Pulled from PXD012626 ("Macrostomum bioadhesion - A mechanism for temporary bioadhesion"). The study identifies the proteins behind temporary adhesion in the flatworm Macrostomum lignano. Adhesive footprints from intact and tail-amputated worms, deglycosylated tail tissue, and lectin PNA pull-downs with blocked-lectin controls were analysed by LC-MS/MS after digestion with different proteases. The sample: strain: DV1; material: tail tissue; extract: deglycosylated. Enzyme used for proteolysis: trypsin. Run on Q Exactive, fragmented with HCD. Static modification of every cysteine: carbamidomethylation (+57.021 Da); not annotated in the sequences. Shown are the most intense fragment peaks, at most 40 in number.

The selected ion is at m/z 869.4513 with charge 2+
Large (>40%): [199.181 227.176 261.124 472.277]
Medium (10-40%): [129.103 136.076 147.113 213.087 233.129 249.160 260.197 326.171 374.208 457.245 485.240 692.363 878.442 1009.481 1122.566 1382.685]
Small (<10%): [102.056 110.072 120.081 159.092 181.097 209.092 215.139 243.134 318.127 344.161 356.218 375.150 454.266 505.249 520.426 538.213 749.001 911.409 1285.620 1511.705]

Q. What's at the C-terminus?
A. It is lysine (K).

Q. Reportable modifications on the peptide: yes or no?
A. No, none.

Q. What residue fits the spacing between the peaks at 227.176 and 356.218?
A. Here the gap is 129.042, a match for glutamate (E) with its residue mass of 129.043.

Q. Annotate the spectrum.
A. y1 at 147.11, y2 at 260.20, y4 at 472.28, y6 at 692.36, y7 at 878.44, y8 at 1009.48, y8 2+ at 505.25, y9 at 1122.57, y10 at 1285.62, y11 at 1382.69, b2 at 227.18, b3 at 356.22, y1-H2O at 129.10, y4-H2O at 454.27, a2 at 199.18, internal PD at 213.09, internal IE-CO at 215.14, internal PY-CO at 233.13, internal IE at 243.13, internal PY at 261.12, internal MW at 318.13, internal PDL at 326.17, internal PYI at 374.21, internal MWG at 375.15, internal MWGY at 538.21, imm(E) at 102.06, imm(Y) at 136.08, imm(W) at 159.09

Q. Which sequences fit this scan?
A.
#1 IIEPYIMWGYPDLK, 99%

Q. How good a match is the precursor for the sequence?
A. The theoretical value, m/z 869.4497, yields a relative error of +1.9 ppm.

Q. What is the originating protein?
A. Large ribosomal subunit protein uL30 (A0A1I8IDL0), residues 229 to 242; the same sequence is also encoded elsewhere (other genes: 7).